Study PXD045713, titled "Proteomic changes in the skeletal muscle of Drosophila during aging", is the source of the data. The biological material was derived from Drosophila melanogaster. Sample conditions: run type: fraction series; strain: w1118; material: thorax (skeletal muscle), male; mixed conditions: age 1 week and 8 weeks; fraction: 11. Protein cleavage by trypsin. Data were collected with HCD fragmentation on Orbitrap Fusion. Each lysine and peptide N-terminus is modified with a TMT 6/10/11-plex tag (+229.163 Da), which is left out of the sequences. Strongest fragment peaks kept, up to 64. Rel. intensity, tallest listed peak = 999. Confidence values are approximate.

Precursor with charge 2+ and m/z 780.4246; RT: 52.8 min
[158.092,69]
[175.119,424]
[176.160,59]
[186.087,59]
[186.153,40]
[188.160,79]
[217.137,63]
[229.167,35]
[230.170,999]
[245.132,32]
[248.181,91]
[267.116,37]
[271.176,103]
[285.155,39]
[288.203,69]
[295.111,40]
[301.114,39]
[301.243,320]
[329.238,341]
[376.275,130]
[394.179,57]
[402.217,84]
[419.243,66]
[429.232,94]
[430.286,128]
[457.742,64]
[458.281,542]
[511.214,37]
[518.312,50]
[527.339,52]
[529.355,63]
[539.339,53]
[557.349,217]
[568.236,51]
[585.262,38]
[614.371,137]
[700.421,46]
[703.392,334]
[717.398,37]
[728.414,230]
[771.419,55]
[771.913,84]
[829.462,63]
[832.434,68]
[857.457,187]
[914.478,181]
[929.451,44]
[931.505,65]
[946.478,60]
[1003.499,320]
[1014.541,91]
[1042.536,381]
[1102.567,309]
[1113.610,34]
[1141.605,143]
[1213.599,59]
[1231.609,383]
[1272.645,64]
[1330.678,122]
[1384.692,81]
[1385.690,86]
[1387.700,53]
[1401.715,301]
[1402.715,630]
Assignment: VEVGNEGQVMLR
Confidence: 99%
Other possibilities: nothing close
Modified residues: only the fixed ones; Monoisotopic mass: 1558.8340 Da; Intensity explained: 76%; Bonds covered: 11 of 11; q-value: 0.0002; Measured neutral mass: 1558.835 Da
Annotation: whole tag at 230.170, b2 at 458.281, y1 at 175.119, y11 at 1231.609, b8 at 1042.536, b1 at 329.238, y6 at 703.392, y9 at 1003.499, a1 at 301.243, y10 at 1102.567, b5 at 728.414, b3 at 557.349, b6 at 857.457, b7 at 914.478, b9 at 1141.605, b4 at 614.371, a2 at 430.286, y2-NH3 at 271.176, a8 at 1014.541, parent-NH3++ at 771.913, y3-NH3 at 402.217, y1-NH3 at 158.092, y2 at 288.203, y7 at 832.434, y3 at 419.243, b10 at 1272.645, internal-ML-CO at 217.137, a3 at 529.355, a6 at 829.462, y8 at 946.478, y11-H2O at 1213.599, internal-GQ at 186.087, parent-H2O++ at 771.419, b3-H2O at 539.339, y4 at 518.312, a5 at 700.421, y8-NH3 at 929.451, internal-GQV at 285.155, internal-GNE at 301.114, a9 at 1113.610, internal-ML at 245.132